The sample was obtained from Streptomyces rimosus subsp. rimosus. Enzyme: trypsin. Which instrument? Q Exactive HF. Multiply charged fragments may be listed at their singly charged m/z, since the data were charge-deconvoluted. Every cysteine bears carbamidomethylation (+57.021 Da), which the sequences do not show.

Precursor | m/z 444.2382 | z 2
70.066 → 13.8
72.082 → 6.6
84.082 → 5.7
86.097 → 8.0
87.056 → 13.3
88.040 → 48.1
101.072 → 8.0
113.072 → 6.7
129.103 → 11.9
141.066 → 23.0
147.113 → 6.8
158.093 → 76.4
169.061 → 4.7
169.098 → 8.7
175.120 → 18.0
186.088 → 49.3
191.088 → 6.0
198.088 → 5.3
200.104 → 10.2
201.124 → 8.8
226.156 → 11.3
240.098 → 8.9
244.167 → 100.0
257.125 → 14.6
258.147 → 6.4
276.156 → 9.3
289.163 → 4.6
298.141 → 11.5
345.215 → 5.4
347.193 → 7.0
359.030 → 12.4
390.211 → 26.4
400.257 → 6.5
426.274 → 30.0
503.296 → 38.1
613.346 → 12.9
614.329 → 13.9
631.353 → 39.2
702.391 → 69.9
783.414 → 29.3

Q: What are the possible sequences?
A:
1. NAAQLTNR [almost certain]

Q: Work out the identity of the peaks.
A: Imm-L/I 86.097; a1 87.056; Imm-Q 101.072; a2 158.093; b2-NH3 169.061; y1 175.120; b2 186.088; AQ internal 200.104; b3-NH3 240.098; b3 257.125; y2 289.163; y3 390.211; y4 503.296; y5-H2O 613.346; y5-NH3 614.329; y5 631.353; y6 702.391

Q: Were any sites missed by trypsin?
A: Missed cleavages: none.

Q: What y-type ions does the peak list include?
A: y1, y2, y3, y4, y5 and y6.

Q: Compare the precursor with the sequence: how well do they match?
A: Theory gives m/z 444.2383; the error is then -0.3 ppm.